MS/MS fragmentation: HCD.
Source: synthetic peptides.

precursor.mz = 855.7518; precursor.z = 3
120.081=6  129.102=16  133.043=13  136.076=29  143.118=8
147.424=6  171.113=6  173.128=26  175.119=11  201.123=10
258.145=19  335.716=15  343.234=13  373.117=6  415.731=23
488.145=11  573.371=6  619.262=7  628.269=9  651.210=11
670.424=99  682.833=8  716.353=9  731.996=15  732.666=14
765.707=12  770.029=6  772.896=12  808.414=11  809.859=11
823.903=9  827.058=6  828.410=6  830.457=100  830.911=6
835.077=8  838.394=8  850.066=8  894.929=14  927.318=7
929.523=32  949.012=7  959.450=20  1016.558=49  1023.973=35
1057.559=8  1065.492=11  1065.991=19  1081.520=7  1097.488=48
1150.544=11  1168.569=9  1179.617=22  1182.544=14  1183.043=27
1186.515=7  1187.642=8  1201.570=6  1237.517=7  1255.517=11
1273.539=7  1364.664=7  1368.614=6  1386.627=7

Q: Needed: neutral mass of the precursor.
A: Neutral mass = 3 × (m/z − 1.00728) = 2564.234 Da.

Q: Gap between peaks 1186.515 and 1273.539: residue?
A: Gap 87.024: serine (S), residue mass 87.032.

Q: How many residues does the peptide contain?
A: Residue count: 21.

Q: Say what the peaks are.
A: {"830.457": "y7+", "670.424": "y6+", "1016.558": "y9+", "929.523": "y8+", "136.076": "immonium Y", "173.128": "int LS-CO", "415.731": "y7++", "1179.617": "y10+", "258.145": "int EK", "335.716": "y6++", "133.043": "immonium C(cam)", "809.859": "b13-H2O++", "175.119": "y1+", "651.210": "b5-H2O+", "488.145": "b4-H2O+", "201.123": "int LS", "628.269": "b10-H2O++", "927.318": "b7-H2O+", "1273.539": "b10+", "1186.515": "b9+", "949.012": "y16++", "1386.627": "b11+", "1368.614": "b11-H2O+", "573.371": "y5+", "373.117": "b3-H2O+", "120.081": "immonium F"}

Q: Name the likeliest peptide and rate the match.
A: ETC[Carbamidomethyl]DYFEKLSLYSVC[Carbamidomethyl]PSLVVR (very strong)

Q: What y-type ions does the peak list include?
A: y1, y5, y6, y7, y8, y9, y10 and y16.